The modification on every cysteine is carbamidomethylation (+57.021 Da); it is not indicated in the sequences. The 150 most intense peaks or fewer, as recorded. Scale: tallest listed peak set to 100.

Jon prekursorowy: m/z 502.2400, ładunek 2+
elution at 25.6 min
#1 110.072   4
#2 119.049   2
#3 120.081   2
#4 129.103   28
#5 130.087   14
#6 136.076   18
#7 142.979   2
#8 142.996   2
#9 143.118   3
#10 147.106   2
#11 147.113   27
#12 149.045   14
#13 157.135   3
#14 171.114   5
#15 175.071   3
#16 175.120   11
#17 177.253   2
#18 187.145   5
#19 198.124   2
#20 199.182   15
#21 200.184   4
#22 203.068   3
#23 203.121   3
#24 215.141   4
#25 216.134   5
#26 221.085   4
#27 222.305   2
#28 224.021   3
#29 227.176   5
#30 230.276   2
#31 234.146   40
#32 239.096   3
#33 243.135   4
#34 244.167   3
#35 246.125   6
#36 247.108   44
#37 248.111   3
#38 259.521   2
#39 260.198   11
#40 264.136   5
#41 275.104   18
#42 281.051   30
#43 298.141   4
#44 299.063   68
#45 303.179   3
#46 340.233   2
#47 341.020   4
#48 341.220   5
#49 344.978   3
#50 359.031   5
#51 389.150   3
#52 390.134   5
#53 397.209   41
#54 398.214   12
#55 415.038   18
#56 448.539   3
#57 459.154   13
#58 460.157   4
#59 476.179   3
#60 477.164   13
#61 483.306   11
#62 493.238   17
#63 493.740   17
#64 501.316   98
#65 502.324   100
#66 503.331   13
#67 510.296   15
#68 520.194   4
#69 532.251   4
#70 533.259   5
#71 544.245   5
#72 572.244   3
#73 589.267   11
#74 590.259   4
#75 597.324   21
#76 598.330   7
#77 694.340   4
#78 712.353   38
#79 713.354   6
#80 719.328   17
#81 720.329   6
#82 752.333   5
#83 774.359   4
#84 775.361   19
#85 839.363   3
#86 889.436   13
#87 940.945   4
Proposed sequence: QYDSLYSK
Conf.: very high, 99%
PTMs: none | Theoretical neutral mass: 1002.4658 Da | Share of listed intensity explained: 37% | Protein's organism: Homo sapiens | Order not shown by the fragments: Q1-Y2
Peak identities: 147.11 y1 | 234.15 y2 | 397.21 y3 | 510.30 y4 | 597.32 y5 | 712.35 y6 | 129.10 y1-H2O | 130.09 y1-NH3 | 216.13 y2-H2O | 694.34 y6-H2O | 275.10 b2-NH3 | 389.15 b3-H2O | 390.13 b3-NH3 | 476.18 b4-H2O | 477.16 b4-NH3 | 589.27 b5-H2O | 752.33 b6-H2O | 839.36 b7-H2O | 264.14 a2 | 493.24 prec-H2O++ | 175.07 internal-DS-CO | 203.07 internal-DS | 136.08 immonium Y | 398.21 y3 13C | 493.74 prec-H2O++ 13C | 598.33 y5 13C | 713.35 y6 13C

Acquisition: The biological source of the sample is Homo sapiens. How were the ions fragmented? By HCD.